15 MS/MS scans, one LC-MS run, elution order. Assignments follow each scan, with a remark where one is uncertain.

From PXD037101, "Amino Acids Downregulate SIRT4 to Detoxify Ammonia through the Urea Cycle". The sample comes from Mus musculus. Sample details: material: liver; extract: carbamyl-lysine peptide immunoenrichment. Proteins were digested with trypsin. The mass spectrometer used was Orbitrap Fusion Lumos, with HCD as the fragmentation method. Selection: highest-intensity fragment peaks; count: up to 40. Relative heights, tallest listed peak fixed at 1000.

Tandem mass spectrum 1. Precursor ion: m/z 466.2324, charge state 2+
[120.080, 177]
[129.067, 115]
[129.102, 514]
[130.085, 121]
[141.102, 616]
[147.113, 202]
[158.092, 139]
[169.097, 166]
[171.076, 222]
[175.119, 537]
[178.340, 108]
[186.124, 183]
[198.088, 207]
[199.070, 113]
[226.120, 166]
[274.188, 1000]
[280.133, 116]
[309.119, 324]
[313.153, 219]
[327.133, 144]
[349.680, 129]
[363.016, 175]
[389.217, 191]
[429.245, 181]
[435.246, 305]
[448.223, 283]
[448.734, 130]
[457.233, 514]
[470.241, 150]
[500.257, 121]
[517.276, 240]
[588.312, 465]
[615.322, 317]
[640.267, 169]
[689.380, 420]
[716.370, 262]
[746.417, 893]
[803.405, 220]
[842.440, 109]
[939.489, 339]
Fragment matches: y1-NH3 (158.092) | y1 (175.119) | b2-H2O (198.088) | b2-NH3 (199.070) | y2 (274.188) | b3-NH3 (327.133) | y6-H2O^2+ (349.680) | y3 (389.217) | precursor-H2O^2+ (457.233) | y4 (517.276) | y5 (588.312) | b6-H2O (640.267) | y6 (716.370) | y7 (803.405)
Best hit: QSQAQDVR - 99%
Theoretical neutral mass: 930.4519 Da | Bonds covered: 7 of 7 | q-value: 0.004 | Organism: Mus musculus | Termini: one end was not made by the enzyme

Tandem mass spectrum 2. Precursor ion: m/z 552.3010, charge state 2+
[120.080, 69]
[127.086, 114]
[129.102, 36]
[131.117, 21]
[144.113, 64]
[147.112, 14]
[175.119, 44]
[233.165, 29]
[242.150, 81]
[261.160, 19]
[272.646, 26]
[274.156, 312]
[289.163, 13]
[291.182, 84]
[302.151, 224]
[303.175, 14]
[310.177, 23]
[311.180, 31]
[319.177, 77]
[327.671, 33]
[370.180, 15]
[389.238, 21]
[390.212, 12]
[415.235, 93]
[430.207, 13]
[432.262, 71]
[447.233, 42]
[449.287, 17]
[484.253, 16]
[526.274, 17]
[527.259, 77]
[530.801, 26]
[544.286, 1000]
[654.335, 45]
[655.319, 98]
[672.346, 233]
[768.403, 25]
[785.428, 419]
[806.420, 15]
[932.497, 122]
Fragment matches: F immonium (120.080) | a1 (144.113) | y1 (175.119) | FL-CO internal (233.165) | LQ internal (242.150) | FL internal (261.160) | y5^2+ (272.646) | a2 (291.182) | b2-NH3 (302.151) | y2 (303.175) | b2 (319.177) | y6-H2O^2+ (327.671) | y3 (390.212) | b3-NH3 (415.235) | y4-NH3 (430.207) | b3 (432.262) | y4 (447.233) | y5-H2O (526.274) | y5-NH3 (527.259) | y5 (544.286) | y6-H2O (654.335) | y6-NH3 (655.319) | y6 (672.346) | y7-NH3 (768.403) | y7 (785.428) | y8 (932.497)
Best hit: K(+43.01)FLQPGSQR - 85%; or (+43.01)-KFLQPGSQR - 5%
Theoretical neutral mass: 1102.5883 Da | Bonds covered: 8 of 8

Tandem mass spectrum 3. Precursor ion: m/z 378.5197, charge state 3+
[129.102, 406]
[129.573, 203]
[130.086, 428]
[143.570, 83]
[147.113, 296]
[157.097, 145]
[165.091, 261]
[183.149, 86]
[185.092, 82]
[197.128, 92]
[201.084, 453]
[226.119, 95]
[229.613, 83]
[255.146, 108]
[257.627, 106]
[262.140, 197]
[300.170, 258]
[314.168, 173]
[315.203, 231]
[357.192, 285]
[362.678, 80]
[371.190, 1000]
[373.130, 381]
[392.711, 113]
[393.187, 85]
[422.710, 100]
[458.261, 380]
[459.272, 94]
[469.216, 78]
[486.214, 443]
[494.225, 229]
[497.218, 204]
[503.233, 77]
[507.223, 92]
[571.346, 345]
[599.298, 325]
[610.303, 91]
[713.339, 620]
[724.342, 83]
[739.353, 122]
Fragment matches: y1-H2O (129.102) | y1-NH3 (130.086) | b2-H2O^2+ (143.570) | y1 (147.113) | b3^2+ (201.084) | b4^2+ (257.627) | y2 (262.140) | b5^2+ (314.168) | b6-NH3^2+ (362.678) | b6^2+ (371.190) | y3 (393.187) | b8^2+ (494.225) | b4-NH3 (497.218) | y4 (507.223) | b5-NH3 (610.303) | b6-NH3 (724.342)
Best hit: M(+15.99)RD(-18.01)ILNMDK - 85%
Theoretical neutral mass: 1132.5369 Da | Bonds covered: 6 of 8 | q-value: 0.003 | Organism: Mus musculus

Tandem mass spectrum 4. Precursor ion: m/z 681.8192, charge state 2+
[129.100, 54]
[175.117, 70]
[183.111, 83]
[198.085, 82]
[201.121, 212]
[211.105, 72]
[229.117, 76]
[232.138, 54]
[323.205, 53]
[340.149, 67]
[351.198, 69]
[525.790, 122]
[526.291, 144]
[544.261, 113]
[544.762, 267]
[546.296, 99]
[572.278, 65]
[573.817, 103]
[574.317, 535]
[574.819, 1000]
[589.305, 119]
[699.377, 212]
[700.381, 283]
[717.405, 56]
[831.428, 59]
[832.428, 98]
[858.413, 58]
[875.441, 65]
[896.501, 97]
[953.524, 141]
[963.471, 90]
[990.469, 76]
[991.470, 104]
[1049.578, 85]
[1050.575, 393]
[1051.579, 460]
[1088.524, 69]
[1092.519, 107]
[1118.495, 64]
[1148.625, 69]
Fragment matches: y1 (175.117) | a2 (201.121) | b2-H2O (211.105) | b2 (229.117) | y2 (232.138) | b3-H2O (340.149) | y5-NH3 (572.278) | y5 (589.305)
Best hit: EVEMDAVGK(+43.01)EGR - 30%

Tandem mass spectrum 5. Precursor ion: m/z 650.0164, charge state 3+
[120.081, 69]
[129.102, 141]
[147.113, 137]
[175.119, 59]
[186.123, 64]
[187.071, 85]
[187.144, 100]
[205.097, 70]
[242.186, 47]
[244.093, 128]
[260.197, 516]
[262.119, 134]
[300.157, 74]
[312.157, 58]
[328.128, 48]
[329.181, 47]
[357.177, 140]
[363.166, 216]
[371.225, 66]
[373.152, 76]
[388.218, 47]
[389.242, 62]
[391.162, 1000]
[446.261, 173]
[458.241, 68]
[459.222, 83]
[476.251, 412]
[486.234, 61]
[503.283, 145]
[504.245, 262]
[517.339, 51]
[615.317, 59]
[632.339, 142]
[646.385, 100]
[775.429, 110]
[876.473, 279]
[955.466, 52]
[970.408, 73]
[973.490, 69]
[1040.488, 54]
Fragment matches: y1-H2O (129.102) | y1 (147.113) | a2 (187.144) | y6^2+ (388.218) | y4 (517.339) | y5 (646.385) | y6 (775.429) | y7 (876.473) | b9 (973.490)
Best hit: TLK(+57.02)GLNSDSVTEETLRK - 30%

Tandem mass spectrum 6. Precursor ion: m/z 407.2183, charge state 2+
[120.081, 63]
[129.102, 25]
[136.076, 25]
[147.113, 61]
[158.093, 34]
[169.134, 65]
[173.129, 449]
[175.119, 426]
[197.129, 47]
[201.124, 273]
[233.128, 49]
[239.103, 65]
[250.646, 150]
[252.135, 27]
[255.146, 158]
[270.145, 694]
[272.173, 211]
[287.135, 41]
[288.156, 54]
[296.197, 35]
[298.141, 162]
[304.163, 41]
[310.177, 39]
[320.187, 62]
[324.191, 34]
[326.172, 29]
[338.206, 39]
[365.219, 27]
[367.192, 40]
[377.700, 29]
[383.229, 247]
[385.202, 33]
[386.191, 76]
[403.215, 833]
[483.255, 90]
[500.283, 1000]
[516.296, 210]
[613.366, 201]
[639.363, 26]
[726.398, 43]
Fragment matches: y1-NH3 (158.093) | y1 (175.119) | y2-NH3 (255.146) | a3 (270.145) | y2 (272.173) | b3 (298.141) | D(-18.01)LL internal (324.191) | y3-H2O (385.202) | y3-NH3 (386.191) | y3 (403.215) | y4 (516.296) | y6 (726.398)
Best hit: SD(-18.01)LLMPR - 75%; or S(-18.01)DLLMPR - 10%
Organism: Mus musculus

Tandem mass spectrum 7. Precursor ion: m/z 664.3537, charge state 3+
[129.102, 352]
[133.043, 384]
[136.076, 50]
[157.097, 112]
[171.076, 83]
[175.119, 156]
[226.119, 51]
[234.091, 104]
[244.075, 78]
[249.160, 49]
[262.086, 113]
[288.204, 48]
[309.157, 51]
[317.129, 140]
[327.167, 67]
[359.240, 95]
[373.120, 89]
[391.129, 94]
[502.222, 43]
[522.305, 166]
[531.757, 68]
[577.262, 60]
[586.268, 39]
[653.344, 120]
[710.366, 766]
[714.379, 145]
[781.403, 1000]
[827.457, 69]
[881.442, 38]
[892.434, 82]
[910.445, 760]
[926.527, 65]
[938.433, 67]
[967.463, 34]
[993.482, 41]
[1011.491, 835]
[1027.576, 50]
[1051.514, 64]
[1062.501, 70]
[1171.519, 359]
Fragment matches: Y immonium (136.076) | y1 (175.119) | y6 (714.379) | y7 (827.457) | y8 (926.527) | y9 (1027.576)
Best hit: KTFAYTNHTVLPEALER as its M+1 isotope - 90%
Theoretical neutral mass: 1989.0320 Da | Bonds covered: 5 of 16 | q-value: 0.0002 | Organism: Mus musculus

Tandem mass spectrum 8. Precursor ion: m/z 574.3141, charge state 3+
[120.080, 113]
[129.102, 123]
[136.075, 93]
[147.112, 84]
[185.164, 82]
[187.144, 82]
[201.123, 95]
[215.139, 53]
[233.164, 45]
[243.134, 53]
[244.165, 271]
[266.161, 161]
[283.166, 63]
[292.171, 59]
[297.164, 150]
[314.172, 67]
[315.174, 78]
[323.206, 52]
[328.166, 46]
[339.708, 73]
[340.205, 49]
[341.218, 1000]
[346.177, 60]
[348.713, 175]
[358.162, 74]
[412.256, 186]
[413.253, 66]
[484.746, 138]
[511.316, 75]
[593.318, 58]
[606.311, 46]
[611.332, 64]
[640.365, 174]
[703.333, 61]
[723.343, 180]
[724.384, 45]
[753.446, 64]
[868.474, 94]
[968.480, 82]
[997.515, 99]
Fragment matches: F immonium (120.080) | y1-H2O (129.102) | y1 (147.112) | TI-CO internal (187.144) | TI internal (215.139) | IE internal (243.134) | y2 (244.165) | b2 (266.161) | b5-H2O^2+ (297.164) | y3-H2O (323.206) | PFT-H2O internal (328.166) | y3 (341.218) | PFT internal (346.177) | IED internal (358.162) | y4 (412.256) | b8^2+ (484.746) | y5 (511.316) | b5-H2O (593.318) | b5 (611.332) | y6 (640.365) | PFTIED internal (703.333) | y7 (753.446) | y8 (868.474) | b8 (968.480) | y9 (997.515)
Best hit: HKPFTIEDIEVAPPK - 99%
Theoretical neutral mass: 1719.9196 Da | Bonds covered: 11 of 14 | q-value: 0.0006 | Organism: Mus musculus | Termini: one end was not made by the enzyme

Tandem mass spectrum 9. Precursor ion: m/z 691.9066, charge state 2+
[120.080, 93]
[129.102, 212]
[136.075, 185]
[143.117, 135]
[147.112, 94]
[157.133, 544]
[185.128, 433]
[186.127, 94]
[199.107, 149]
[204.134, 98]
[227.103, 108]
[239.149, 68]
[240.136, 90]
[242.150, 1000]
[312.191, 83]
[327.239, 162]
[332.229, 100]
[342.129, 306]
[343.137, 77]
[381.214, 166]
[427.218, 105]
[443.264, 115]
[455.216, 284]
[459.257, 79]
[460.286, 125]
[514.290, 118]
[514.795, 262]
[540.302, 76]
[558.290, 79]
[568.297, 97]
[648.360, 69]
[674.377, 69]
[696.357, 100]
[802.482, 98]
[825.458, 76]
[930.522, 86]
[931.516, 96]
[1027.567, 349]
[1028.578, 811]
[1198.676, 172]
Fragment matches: y1-H2O (129.102) | y1 (147.112) | a2 (157.133) | b2 (185.128) | PE-CO internal (199.107) | y2 (204.134) | PE internal (227.103) | b3 (242.150) | y3 (332.229) | PED internal (342.129) | y4-NH3 (443.264) | LPED internal (455.216) | y4 (460.286) | y9^2+ (514.290) | y9^2+ M+1 (514.795) | PEDLI internal (568.297) | b7 (696.357) | y8 (930.522) | y9 (1027.567) | y9 M+1 (1028.578)
Best hit: AIGLPEDLIQKGK as its M+1 isotope - 99%
Theoretical neutral mass: 1380.7977 Da | Bonds covered: 9 of 12 | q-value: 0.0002 | Organism: Mus musculus

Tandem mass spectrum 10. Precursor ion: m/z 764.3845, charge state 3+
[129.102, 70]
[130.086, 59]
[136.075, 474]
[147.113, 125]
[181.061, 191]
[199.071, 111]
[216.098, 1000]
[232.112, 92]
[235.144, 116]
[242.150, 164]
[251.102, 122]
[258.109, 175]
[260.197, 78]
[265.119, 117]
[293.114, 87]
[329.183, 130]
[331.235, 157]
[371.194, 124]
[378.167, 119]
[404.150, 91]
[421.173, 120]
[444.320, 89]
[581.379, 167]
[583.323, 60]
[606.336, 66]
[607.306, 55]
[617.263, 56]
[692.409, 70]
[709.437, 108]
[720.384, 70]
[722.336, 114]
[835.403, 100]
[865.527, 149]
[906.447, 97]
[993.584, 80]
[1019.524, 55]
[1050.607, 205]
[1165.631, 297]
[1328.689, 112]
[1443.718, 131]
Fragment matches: y1-H2O (129.102) | y1-NH3 (130.086) | Y immonium (136.075) | y1 (147.113) | b2-NH3 (199.071) | b2 (216.098) | QI internal (242.150) | QE internal (258.109) | y2 (260.197) | EY-CO internal (265.119) | EY internal (293.114) | b3 (329.183) | y3 (331.235) | IQE internal (371.194) | YVD internal (378.167) | QEY internal (421.173) | y4 (444.320) | y5 (581.379) | y12^2+ (583.323) | y6-NH3 (692.409) | y6 (709.437) | y8 (865.527) | y10 (993.584) | y11 (1050.607) | y12 (1165.631) | y13 (1328.689) | y14 (1443.718)
Best hit: SQIQEYVDYN(+0.98)GGAGVQHIALK - 99%
Theoretical neutral mass: 2290.1230 Da | Bonds covered: 14 of 20 | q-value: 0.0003 | Organism: Mus musculus

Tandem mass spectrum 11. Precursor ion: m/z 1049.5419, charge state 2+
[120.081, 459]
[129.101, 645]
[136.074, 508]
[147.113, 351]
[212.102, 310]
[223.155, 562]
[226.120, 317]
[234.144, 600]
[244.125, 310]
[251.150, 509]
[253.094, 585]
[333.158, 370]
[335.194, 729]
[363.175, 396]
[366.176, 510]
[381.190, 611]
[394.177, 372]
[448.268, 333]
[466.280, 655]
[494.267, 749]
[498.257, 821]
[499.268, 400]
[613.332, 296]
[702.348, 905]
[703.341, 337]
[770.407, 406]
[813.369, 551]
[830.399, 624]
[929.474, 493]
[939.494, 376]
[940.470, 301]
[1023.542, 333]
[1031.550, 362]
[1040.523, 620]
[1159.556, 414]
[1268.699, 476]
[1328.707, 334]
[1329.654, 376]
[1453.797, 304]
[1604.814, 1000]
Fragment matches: F immonium (120.081) | y1-H2O (129.101) | Y immonium (136.074) | y1 (147.113) | HI-CO internal (223.155) | b2-H2O (226.120) | y2 (234.144) | b2 (244.125) | HI internal (251.150) | DH internal (253.094) | y3 (335.194) | b3-H2O (363.175) | DHI internal (366.176) | b3 (381.190) | b4 (494.267) | y4 (498.257) | y6 (702.348) | y7-NH3 (813.369) | y7 (830.399) | y8 (929.474) | b8 (939.494) | b9-NH3 (1023.542) | precursor-H2O^2+ (1040.523) | y10 (1159.556) | y12 (1329.654) | y14 (1604.814)
Best hit: KDHIFQGLTQ(+0.98)VQGFYTSK - 85%
Theoretical neutral mass: 2097.0531 Da | Bonds covered: 12 of 17 | Organism: Mus musculus

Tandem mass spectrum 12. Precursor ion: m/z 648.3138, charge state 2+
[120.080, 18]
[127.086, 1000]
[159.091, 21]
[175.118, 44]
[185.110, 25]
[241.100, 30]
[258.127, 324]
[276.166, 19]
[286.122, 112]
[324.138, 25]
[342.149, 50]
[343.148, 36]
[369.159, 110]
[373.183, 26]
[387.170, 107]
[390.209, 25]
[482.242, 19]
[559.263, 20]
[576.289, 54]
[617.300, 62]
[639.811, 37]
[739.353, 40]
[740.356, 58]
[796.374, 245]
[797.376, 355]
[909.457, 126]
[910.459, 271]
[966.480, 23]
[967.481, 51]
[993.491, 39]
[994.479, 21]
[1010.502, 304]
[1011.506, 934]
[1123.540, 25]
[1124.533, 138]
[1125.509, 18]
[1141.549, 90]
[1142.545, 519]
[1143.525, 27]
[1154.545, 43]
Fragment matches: a1 (127.086) | W immonium (159.091) | y1 (175.118) | a2 (258.127) | y2 (276.166) | b2 (286.122) | b3-H2O (369.159) | y3-NH3 (373.183) | b3 (387.170) | y3 (390.209) | b4-H2O (482.242) | y4-NH3 (559.263) | y4 (576.289) | y5 (739.353) | y6 (796.374) | y7 (909.457) | y8 (1010.502) | y9-H2O (1123.540) | y9 (1141.549)
Best hit: (+57.02)-PMTLGYWNTR - 85%
Theoretical neutral mass: 1294.6128 Da | Bonds covered: 9 of 9 | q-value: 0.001 | Organism: Mus musculus

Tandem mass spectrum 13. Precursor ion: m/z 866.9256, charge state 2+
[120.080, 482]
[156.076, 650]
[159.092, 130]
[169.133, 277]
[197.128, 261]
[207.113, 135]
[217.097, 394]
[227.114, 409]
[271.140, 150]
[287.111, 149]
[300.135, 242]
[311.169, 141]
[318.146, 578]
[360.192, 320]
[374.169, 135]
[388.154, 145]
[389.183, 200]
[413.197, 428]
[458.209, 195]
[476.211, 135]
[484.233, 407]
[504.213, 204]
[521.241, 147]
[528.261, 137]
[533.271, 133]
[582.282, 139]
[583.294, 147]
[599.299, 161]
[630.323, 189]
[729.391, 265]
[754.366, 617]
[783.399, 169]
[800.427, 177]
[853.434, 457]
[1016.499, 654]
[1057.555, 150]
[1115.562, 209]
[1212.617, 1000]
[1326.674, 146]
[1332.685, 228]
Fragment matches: F immonium (120.080) | y1 (156.076) | W immonium (159.092) | PV-CO internal (169.133) | PV internal (197.128) | a2 (207.113) | b2-H2O (217.097) | y2 (227.114) | VGN internal (271.140) | b3-H2O (318.146) | PVY internal (360.192) | STAN internal (374.169) | b4-H2O (389.183) | y3 (413.197) | y4 (484.233) | b5-NH3 (504.213) | b5 (521.241) | y5 (583.294) | PVYVGN internal (630.323) | y7 (754.366) | y8 (853.434) | y9 (1016.499) | y10 (1115.562) | y11 (1212.617) | y12 (1326.674)
Best hit: FSTANPVYVGNVAWAH - 99%
Theoretical neutral mass: 1731.8369 Da | Bonds covered: 11 of 15 | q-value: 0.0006 | Termini: one end was not made by the enzyme

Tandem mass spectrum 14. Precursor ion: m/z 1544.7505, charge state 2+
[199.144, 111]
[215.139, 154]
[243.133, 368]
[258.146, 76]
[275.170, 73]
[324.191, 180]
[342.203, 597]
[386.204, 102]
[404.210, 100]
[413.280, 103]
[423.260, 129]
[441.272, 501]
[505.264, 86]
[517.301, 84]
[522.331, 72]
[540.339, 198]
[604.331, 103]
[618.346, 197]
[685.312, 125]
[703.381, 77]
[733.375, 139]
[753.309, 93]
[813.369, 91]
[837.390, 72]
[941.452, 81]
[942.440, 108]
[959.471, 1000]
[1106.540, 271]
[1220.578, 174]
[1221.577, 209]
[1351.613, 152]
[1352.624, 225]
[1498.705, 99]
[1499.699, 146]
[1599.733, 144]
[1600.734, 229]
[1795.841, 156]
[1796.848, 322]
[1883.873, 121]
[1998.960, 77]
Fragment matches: VV internal (199.144) | a2 (215.139) | b2 (243.133) | y2-NH3 (258.146) | y2 (275.170) | b3-H2O (324.191) | b3 (342.203) | y3-H2O (386.204) | y3 (404.210) | b4-H2O (423.260) | b4 (441.272) | y4 (517.301) | b5-H2O (522.331) | b5 (540.339) | y5 (618.346) | y6 (733.375) | y8-H2O (941.452) | y8-NH3 (942.440) | y8 (959.471) | y9 (1106.540) | y10 (1220.578) | y10 M+1 (1221.577) | y11 (1351.613) | y11 M+1 (1352.624) | y12 (1498.705) | y12 M+1 (1499.699) | y13 (1599.733) | y13 M+1 (1600.734) | y15 (1795.841) | y15 M+1 (1796.848)
Best hit: ELVVVYGTTENSPVTFMNFPEDTLEQK as its M+1 isotope - 98%
Theoretical neutral mass: 3086.4794 Da | Bonds covered: 16 of 26 | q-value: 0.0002 | Organism: Mus musculus

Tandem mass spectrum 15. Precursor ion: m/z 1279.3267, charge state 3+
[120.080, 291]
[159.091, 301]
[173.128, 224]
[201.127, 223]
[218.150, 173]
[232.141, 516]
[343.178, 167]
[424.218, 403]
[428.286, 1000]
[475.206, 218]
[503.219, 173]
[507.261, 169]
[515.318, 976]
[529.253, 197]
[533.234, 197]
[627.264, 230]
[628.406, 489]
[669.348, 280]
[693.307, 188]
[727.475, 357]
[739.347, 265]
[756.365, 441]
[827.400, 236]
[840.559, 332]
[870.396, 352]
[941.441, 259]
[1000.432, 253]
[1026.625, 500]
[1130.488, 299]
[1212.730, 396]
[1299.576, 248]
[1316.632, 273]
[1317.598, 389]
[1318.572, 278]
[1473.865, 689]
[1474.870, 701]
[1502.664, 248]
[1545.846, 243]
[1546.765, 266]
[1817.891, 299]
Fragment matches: F immonium (120.080) | W immonium (159.091) | y2-NH3 (201.127) | y2 (218.150) | y4 (428.286) | y5 (515.318) | y6 (628.406) | y7 (727.475) | b6-NH3 (739.347) | b6 (756.365) | b7 (827.400) | y8 (840.559) | b8 (941.441) | b12-H2O (1299.576) | b12 (1317.598) | y15 (1473.865) | y15 M+1 (1474.870)
Best hit: WVQDNIANFGGN(+0.98)PGSVTIFGESAGGFSVSVLVLSPLAK - 60%; or WVQDNIANFGGNPGSVTIFGESAGGFSVSVLVLSPLAK as its M+1 isotope - 25%
Organism: Mus musculus